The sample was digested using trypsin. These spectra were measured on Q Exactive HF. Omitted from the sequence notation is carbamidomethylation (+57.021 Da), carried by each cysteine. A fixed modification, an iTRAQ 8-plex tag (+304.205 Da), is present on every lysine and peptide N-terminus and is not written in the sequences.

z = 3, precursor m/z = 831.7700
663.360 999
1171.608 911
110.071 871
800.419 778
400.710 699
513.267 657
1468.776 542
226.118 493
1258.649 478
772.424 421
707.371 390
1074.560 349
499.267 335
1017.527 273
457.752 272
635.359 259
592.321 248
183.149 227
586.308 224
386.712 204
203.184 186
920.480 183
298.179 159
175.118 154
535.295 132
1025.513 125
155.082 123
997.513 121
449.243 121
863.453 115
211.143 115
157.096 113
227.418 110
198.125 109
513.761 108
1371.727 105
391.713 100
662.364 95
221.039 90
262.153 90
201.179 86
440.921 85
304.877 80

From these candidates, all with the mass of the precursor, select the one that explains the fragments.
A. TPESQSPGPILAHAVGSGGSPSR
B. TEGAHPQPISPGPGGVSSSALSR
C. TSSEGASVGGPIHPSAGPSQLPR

The answer is B, TEGAHPQPISPGPGGVSSSALSR. Matched b and y ion counts: 2 for A, 20 for B and 2 for C.

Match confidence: very high
Peaks accounted for:
y1 175.118
y2 262.153
y7 707.371
y9 863.453
y10 920.480
y11 1017.527
y12 1074.560
y13 1171.608
y13++ 586.308
y14 1258.649
y15 1371.727
y16 1468.776
b2 535.295
b3 592.321
b4 663.360
b5 800.419
b5++ 400.710
b6++ 449.243
b7 1025.513
b7++ 513.267
b5-H2O++ 391.713
a5 772.424
int(PG) 155.082
int(GV) 157.096
int(PI-CO) 183.149
int(PQ-CO) 198.125
int(PI) 211.143
int(PQ) 226.118
int(PIS) 298.179
imm(H) 110.071